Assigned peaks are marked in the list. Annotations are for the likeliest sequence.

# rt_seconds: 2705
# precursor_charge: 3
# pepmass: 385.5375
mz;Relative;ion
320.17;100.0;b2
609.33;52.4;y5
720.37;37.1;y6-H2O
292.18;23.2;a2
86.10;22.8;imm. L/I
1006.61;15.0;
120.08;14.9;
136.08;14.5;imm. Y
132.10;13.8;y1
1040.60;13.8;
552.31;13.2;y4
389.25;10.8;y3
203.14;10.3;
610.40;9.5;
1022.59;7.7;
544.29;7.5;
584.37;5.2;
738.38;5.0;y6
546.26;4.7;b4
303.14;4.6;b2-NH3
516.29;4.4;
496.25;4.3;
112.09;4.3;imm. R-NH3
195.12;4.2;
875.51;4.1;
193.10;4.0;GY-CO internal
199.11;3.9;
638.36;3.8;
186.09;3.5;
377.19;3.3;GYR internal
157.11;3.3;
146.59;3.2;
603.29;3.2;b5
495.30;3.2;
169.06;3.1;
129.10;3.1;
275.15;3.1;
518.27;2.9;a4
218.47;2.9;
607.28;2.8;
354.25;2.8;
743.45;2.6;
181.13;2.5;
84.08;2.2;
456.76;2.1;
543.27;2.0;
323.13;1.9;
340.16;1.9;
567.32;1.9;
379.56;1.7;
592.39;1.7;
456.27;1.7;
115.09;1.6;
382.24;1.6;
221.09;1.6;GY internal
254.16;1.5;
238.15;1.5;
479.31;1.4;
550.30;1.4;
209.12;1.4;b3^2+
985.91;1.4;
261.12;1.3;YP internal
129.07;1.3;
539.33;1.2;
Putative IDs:
  RYPEGYRTL: 99%
Formula: C52H79N15O15
Mass error: +2.3 ppm
Intensity explained: 65%
Organism: Homo sapiens

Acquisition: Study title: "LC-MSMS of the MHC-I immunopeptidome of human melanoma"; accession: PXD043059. Sampled organism(s): Homo sapiens. Conditions of this sample: extract: MHC class I immunoprecipitated peptides. There was no protease digestion in this experiment. The mass spectrometer used for acquisition was orbitrap.